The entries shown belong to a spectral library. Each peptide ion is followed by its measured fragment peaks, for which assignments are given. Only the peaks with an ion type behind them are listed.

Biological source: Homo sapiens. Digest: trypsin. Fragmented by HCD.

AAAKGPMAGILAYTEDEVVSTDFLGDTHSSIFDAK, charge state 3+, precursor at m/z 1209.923
120.081 11 imm F
129.102 100 y1-H2O
130.086 5 y1-NH3
136.076 16 imm Y
143.080 6 b2
147.112 24 y1
171.149 5 internal-VV-CO
199.144 15 internal-VV
200.139 25 y2-H2O
218.150 56 y2
245.075 5 internal-ED
333.176 11 y3
342.211 11 b4
346.123 5 internal-TED
357.158 5 internal-GPMA
399.234 21 b5
480.243 18 y4
526.799 5 b12²⁺
589.273 5 y11²⁺
680.360 5 y6
698.362 15 b8
755.391 6 b9
767.389 12 y7
780.886 5 b16²⁺
781.381 5 b16²⁺ iso1
845.400 6 b17²⁺
868.464 19 b10
870.897 11 y16²⁺
904.449 12 y8
920.443 7 y17²⁺
981.558 20 b11
1005.489 17 y9
1052.590 26 b12
1160.514 5 y11-NH3
1177.552 36 y11
1215.647 5 b13
1290.613 18 y12
1437.674 15 y13
1740.812 26 y16
Assignment confidence: very high